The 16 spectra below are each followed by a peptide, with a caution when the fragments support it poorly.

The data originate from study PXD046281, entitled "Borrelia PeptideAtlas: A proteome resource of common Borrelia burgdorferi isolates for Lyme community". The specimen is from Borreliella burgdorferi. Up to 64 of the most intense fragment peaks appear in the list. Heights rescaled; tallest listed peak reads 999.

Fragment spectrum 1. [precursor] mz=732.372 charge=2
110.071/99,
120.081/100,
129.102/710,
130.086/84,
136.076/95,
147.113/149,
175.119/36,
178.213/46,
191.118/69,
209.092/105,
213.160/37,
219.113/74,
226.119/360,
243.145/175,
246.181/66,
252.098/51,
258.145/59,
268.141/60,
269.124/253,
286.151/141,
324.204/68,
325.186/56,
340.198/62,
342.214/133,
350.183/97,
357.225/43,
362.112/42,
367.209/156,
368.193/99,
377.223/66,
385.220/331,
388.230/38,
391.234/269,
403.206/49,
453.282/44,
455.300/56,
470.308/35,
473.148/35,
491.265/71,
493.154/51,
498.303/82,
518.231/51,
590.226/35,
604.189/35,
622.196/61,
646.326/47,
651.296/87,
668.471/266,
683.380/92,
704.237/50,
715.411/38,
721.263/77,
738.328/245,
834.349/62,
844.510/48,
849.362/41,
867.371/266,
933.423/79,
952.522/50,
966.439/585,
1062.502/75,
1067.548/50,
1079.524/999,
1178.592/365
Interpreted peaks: {"129.102": "y1-H2O", "130.086": "y1-NH3", "147.113": "y1", "213.160": "internal VI", "246.181": "y2", "258.145": "a2", "362.112": "internal SC[Carbamidomethyl]N", "377.223": "y3", "491.265": "y4", "493.154": "internal SC[Carbamidomethyl]NM", "651.296": "y5", "738.328": "y6", "849.362": "y7-H2O", "867.371": "y7", "966.439": "y8", "1062.502": "y9-NH3", "1079.524": "y9", "1178.592": "y10"}
Candidate sequences:
- [Acetyl]-N[Deamidated]KVIVESC[Carbamidomethyl]NMVK - 90%

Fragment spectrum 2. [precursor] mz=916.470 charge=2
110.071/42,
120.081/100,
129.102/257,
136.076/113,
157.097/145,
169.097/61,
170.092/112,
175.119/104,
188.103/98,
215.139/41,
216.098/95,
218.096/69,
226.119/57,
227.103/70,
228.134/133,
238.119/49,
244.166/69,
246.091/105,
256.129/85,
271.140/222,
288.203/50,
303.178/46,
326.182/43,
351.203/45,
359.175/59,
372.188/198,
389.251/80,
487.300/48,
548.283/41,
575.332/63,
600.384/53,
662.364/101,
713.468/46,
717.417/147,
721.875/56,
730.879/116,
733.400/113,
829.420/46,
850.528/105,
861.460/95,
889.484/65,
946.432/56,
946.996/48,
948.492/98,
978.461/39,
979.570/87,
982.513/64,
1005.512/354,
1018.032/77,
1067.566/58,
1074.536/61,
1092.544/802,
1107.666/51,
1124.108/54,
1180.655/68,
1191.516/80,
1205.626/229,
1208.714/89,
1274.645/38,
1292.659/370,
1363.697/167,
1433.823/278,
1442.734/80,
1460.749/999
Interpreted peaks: {"169.097": "internal PA", "175.119": "y1", "188.103": "internal SQ-CO", "215.139": "internal TL", "216.098": "internal SQ", "238.119": "internal PAS-H2O", "256.129": "internal PAS", "288.203": "y2", "389.251": "y3", "575.332": "y4", "662.364": "y5", "721.875": "y14-H2O++", "730.879": "y14++", "733.400": "y6", "861.460": "y7", "948.492": "y8", "1005.512": "y9", "1074.536": "y10-H2O", "1092.544": "y10", "1205.626": "y11", "1274.645": "y12-H2O", "1292.659": "y12", "1363.697": "y13", "1442.734": "y14-H2O", "1460.749": "y14"}
Candidate sequences:
- [Acetyl]-IN[Deamidated]TPASLSGSQASWTLR - 85%
- [Acetyl]-INTPASLSGSQASWTLR via the M+1 peak - 5%

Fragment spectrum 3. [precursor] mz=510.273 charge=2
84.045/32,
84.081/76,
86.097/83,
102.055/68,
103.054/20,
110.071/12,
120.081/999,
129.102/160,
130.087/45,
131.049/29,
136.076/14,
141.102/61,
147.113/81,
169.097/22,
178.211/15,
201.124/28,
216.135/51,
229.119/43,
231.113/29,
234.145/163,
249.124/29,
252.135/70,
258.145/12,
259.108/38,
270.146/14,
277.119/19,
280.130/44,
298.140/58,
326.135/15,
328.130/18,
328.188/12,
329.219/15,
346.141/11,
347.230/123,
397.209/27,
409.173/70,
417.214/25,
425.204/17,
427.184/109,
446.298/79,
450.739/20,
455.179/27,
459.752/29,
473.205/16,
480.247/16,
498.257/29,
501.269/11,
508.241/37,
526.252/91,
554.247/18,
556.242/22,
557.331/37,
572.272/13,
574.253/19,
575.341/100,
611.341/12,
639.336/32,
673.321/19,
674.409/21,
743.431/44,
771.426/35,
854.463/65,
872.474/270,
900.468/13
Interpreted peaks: {"84.045": "E-H2O immonium", "84.081": "K-NH3 immonium", "86.097": "L/I immonium", "102.055": "E immonium", "129.102": "y1-H2O", "130.087": "y1-NH3", "147.113": "y1", "201.124": "a2", "216.135": "y2-H2O", "229.119": "b2", "234.145": "y2", "329.219": "y3-H2O", "347.230": "y3", "501.269": "precursor-H2O++", "673.321": "b6"}
Candidate sequences:
- LN[Deamidated]ALMELSK - 90%

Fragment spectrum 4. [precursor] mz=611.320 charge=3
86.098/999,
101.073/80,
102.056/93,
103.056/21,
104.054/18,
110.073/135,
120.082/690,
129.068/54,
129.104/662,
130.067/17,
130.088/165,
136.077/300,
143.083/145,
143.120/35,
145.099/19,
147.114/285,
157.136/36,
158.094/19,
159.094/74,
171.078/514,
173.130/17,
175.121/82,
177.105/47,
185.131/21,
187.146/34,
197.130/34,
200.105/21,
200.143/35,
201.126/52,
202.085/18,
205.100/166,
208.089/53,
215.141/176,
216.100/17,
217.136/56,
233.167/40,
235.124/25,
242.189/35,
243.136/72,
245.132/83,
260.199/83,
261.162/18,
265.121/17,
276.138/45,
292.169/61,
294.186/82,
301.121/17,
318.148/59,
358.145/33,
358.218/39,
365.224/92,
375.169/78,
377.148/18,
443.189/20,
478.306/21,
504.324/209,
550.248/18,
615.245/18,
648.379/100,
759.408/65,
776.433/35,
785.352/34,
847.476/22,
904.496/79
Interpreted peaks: {"86.098": "L/I immonium", "101.073": "Q immonium", "120.082": "F immonium", "129.104": "b2++", "130.088": "y1-NH3", "136.077": "Y immonium", "147.114": "y1", "200.105": "internal QA", "202.085": "internal SN", "217.136": "internal PF-CO", "233.167": "internal FL-CO", "242.189": "y2-H2O", "245.132": "internal PF", "260.199": "y2", "261.162": "internal FL", "292.169": "internal KY", "294.186": "y5-H3PO4++", "358.218": "internal PFL", "504.324": "y4", "648.379": "b5", "759.408": "b6-NH3", "776.433": "b6", "847.476": "b7"}
Candidate sequences:
- KKYLN[Deamidated]QASNVT[Phospho]PFLK - 90%

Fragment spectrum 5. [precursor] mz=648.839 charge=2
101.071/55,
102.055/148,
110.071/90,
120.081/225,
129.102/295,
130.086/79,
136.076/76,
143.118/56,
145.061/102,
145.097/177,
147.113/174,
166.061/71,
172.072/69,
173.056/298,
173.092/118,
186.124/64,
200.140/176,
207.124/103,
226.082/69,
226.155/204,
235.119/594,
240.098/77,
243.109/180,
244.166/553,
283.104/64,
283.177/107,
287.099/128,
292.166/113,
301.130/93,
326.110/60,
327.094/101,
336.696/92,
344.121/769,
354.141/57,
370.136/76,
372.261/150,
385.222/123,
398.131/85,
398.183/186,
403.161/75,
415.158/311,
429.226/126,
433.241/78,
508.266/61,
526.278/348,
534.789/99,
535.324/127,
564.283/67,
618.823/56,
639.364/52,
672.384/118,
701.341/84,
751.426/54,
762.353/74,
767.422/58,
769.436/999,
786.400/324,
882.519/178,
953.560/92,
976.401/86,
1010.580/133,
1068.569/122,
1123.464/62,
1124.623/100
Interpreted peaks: {"102.055": "E immonium", "110.071": "H immonium", "129.102": "y1-H2O", "130.086": "y1-NH3", "136.076": "Y immonium", "145.061": "internal N[Deamidated]G-CO", "147.113": "y1", "173.056": "internal N[Deamidated]G", "207.124": "internal PH-CO", "226.155": "y2-H2O", "235.119": "internal PH", "244.166": "y2", "292.166": "internal YK", "301.130": "internal HY", "336.696": "y5++", "372.261": "y3", "385.222": "y6++", "398.183": "internal PHY", "429.226": "internal HYK", "526.278": "internal PHYK", "535.324": "y4", "672.384": "y5", "769.436": "y6", "882.519": "y7", "953.560": "y8", "1010.580": "y9"}
Candidate sequences:
- [Acetyl]-EN[Deamidated]GALPHYKPK - 90%

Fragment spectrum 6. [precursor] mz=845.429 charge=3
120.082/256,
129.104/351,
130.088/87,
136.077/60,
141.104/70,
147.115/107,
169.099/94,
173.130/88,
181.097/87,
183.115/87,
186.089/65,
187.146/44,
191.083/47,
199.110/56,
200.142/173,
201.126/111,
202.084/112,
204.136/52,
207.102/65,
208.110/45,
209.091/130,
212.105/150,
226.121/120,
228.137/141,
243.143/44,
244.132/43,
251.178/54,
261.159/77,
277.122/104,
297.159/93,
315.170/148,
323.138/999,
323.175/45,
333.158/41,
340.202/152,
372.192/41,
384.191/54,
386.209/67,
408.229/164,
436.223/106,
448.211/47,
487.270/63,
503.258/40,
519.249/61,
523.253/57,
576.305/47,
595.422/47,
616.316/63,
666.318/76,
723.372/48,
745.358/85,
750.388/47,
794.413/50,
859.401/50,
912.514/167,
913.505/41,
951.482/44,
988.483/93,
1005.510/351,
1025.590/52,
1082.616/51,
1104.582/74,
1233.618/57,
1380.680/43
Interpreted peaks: no assignments
Candidate sequences: unassigned

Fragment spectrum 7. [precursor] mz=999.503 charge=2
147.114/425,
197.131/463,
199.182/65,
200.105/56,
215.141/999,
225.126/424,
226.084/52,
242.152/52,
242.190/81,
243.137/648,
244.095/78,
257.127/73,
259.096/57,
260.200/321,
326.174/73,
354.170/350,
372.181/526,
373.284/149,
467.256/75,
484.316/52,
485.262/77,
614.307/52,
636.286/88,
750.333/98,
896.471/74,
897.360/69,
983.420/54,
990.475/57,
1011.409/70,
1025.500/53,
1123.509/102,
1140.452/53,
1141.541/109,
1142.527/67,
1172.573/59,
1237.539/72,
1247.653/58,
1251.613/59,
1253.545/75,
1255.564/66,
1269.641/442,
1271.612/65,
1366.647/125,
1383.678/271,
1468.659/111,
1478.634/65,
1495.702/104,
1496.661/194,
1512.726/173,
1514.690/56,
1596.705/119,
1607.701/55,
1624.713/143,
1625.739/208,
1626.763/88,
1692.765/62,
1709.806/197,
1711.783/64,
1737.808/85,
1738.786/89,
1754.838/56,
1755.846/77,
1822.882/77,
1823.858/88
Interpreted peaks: no assignments
Candidate sequences: unknown

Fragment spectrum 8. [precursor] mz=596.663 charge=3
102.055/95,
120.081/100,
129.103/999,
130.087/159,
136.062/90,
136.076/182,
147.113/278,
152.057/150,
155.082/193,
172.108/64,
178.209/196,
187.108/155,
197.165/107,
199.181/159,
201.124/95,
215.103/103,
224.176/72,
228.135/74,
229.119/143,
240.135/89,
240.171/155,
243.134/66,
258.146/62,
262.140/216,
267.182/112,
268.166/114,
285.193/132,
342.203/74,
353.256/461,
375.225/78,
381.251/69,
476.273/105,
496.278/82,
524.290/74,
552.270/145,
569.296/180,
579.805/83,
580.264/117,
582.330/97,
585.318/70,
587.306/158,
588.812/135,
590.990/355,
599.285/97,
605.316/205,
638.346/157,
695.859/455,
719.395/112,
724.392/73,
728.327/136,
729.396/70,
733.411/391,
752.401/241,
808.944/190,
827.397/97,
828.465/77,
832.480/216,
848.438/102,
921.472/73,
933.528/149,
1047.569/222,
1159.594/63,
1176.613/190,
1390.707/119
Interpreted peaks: no assignments
Candidate sequences: unassigned

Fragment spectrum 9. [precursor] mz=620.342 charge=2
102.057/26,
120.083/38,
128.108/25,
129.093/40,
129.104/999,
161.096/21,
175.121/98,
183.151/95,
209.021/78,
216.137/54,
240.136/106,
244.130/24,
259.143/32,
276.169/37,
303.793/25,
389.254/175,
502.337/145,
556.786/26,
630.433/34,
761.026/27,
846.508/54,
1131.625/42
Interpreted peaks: no assignments
Candidate sequences: no peptide assigned

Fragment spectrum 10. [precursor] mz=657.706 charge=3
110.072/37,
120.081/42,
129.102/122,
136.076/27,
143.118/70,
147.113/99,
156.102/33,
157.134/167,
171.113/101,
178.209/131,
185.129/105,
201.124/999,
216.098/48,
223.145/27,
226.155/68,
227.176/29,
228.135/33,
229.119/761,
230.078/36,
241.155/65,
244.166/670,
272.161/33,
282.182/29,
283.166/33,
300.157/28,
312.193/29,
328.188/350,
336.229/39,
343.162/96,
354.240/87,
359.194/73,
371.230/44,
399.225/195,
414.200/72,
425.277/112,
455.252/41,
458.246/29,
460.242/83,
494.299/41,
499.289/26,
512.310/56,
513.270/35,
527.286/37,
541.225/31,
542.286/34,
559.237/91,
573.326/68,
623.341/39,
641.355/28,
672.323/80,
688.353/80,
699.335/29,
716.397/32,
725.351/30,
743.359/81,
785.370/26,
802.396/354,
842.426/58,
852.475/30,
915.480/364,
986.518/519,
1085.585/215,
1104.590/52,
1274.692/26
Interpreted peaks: no assignments
Candidate sequences: unassigned

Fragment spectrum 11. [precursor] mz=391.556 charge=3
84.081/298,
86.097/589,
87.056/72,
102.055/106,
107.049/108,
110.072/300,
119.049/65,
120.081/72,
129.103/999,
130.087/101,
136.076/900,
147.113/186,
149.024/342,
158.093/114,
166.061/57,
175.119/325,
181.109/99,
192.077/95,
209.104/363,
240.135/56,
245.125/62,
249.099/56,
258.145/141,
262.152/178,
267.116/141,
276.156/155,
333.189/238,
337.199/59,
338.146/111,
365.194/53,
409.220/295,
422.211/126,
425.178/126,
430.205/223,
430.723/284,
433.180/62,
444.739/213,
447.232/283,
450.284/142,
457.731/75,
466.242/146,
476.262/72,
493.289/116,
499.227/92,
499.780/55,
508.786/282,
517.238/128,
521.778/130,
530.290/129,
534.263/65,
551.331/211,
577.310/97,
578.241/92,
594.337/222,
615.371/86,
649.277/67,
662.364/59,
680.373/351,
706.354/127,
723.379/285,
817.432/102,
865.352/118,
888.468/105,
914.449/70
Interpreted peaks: {"84.081": "K-NH3 immonium", "86.097": "L/I immonium", "102.055": "E immonium", "110.072": "H immonium", "120.081": "F immonium", "158.093": "y1-NH3", "175.119": "y1", "337.199": "internal KAH", "338.146": "internal AHE", "409.220": "y6++", "444.739": "y7++", "450.284": "y3", "466.242": "internal KAHE", "499.780": "y8-H2O++", "508.786": "y8++", "551.331": "y4", "662.364": "y5-H2O", "680.373": "y5", "817.432": "y6", "888.468": "y7"}
Candidate sequences:
- [Acetyl]-LKAHETFKR via the M+1 peak - 90%

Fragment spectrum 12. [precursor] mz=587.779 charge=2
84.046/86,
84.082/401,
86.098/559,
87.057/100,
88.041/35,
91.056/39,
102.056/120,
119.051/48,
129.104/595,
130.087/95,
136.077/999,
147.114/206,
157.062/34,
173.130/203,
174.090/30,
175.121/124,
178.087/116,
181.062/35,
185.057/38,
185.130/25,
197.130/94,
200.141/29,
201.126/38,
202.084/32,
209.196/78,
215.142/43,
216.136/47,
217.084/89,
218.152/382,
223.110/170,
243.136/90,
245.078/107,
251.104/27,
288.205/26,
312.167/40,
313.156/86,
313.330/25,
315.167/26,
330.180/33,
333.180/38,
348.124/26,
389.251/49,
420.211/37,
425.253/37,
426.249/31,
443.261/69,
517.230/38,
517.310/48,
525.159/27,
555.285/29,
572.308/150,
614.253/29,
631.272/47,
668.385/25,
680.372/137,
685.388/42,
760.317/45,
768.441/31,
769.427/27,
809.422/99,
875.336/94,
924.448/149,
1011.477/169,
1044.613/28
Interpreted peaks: no assignments
Candidate sequences: no confident match

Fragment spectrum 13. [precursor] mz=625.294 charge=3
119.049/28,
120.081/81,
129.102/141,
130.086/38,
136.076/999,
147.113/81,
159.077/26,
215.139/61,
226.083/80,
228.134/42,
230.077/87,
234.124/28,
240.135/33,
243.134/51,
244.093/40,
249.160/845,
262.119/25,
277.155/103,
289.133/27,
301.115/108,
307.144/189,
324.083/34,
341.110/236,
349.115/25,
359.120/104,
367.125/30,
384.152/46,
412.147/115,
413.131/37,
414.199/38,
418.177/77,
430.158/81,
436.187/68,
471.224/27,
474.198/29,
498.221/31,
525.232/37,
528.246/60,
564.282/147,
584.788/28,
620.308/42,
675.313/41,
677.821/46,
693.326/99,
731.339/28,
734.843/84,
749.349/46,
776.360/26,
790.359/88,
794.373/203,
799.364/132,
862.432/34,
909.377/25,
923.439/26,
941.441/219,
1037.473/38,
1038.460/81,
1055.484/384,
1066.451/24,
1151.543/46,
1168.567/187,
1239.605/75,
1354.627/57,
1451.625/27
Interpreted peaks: {"120.081": "F immonium", "129.102": "y1-H2O", "130.086": "y1-NH3", "136.076": "Y immonium", "147.113": "y1", "215.139": "internal IE-CO", "226.083": "internal EN-H2O", "228.134": "internal LN", "230.077": "internal ND", "234.124": "internal NF-CO", "243.134": "internal IE", "244.093": "internal EN", "249.160": "a2", "262.119": "internal NF", "277.155": "b2", "289.133": "y2-H2O", "301.115": "internal NDA", "307.144": "y2", "341.110": "internal END-H2O", "359.120": "internal END", "414.199": "internal NDAL", "418.177": "y3-H2O", "430.158": "internal ENDA", "436.187": "y3", "471.224": "y7++", "528.246": "y8++", "564.282": "y4", "584.788": "y9++", "620.308": "y10++", "675.313": "y5-H2O", "677.821": "y11++", "693.326": "y5", "734.843": "y12++", "776.360": "y6-H2O", "790.359": "y13-H2O++", "794.373": "y6", "799.364": "y13++", "923.439": "y7-H2O", "941.441": "y7", "1037.473": "y8-H2O", "1038.460": "y8-NH3", "1055.484": "y8", "1151.543": "y9-NH3", "1168.567": "y9", "1239.605": "y10", "1354.627": "y11"}
Candidate sequences:
- YIENDALNFTEKEC[Carbamidomethyl]K - 99%

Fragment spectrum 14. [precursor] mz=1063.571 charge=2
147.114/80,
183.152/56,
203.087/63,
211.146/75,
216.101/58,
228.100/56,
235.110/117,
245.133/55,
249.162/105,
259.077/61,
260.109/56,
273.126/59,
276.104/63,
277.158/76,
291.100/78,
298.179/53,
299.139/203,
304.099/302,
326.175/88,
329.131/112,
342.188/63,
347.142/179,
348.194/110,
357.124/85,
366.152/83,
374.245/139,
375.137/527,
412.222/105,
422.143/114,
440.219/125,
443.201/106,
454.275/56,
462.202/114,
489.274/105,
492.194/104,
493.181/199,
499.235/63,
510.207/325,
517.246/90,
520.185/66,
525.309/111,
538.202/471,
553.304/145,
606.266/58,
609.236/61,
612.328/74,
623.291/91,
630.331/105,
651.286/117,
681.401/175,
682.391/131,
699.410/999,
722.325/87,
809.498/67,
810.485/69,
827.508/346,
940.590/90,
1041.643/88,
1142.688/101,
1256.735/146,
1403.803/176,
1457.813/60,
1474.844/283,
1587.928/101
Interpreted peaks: {"147.114": "y1", "183.152": "internal PL-CO", "203.087": "internal MA", "211.146": "internal PL", "216.101": "internal NT", "235.110": "internal AY", "249.162": "internal YI-CO", "260.109": "internal GMA", "276.104": "a3", "277.158": "internal YI", "304.099": "b3", "326.175": "internal PLD", "347.142": "a4", "348.194": "internal AYI", "357.124": "b4-H2O", "366.152": "internal MAY", "374.245": "y3", "375.137": "b4", "440.219": "internal PLDN", "454.275": "internal KPLD", "489.274": "y4", "510.207": "a5", "538.202": "b5", "553.304": "internal PLDNL", "623.291": "a6", "651.286": "b6", "681.401": "y6-H2O", "682.391": "y6-NH3", "699.410": "y6", "722.325": "b7", "809.498": "y7-H2O", "810.485": "y7-NH3", "827.508": "y7", "940.590": "y8", "1041.643": "y9", "1142.688": "y10", "1256.735": "y11", "1403.803": "y12", "1457.813": "y13-NH3", "1474.844": "y13", "1587.928": "y14"}
Candidate sequences:
- N[Deamidated]GMAYIAFNTTIKPLDNLK via the M+1 peak - 99%

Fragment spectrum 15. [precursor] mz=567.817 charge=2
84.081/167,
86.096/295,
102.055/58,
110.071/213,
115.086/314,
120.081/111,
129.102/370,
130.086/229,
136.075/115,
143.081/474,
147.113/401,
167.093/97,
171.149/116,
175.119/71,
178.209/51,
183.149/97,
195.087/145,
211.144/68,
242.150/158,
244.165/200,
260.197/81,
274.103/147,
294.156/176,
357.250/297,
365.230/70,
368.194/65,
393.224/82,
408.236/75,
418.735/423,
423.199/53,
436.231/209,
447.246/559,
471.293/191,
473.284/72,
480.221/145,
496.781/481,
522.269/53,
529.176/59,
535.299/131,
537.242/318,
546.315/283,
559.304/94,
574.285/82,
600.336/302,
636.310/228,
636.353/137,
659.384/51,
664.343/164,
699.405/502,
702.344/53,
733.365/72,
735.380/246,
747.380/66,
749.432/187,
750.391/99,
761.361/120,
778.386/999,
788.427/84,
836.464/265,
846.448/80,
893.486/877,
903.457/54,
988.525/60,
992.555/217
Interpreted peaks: {"84.081": "K-NH3 immonium", "86.096": "L/I immonium", "102.055": "E immonium", "110.071": "H immonium", "129.102": "y1-H2O", "130.086": "y1-NH3", "147.113": "y1", "167.093": "internal GH-CO", "183.149": "internal PL-CO", "195.087": "internal GH", "211.144": "internal PL", "260.197": "y2", "294.156": "internal VGH", "357.250": "y3", "393.224": "internal VGHV", "418.735": "y7++", "423.199": "internal GHVE", "447.246": "y8++", "471.293": "y4", "480.221": "internal HVEN", "496.781": "y9++", "600.336": "y5", "699.405": "y6", "836.464": "y7", "893.486": "y8", "992.555": "y9"}
Candidate sequences:
- [Acetyl]-VVGHVENPLK via the M+1 peak - 90%

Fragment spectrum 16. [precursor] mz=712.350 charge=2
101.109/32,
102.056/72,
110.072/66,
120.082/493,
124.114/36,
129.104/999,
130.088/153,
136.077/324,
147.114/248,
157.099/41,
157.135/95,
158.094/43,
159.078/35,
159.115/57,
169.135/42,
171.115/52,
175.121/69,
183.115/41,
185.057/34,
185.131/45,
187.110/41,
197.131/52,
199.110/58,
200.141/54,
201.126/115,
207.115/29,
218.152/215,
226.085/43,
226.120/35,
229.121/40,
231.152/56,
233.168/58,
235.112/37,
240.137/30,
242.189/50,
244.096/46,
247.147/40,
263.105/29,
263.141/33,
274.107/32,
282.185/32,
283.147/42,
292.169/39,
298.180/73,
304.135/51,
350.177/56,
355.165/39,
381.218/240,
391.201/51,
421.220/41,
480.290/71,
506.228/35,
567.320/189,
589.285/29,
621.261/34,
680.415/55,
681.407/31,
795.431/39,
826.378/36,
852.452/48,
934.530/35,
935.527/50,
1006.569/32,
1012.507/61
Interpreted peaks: no assignments
Candidate sequences: none found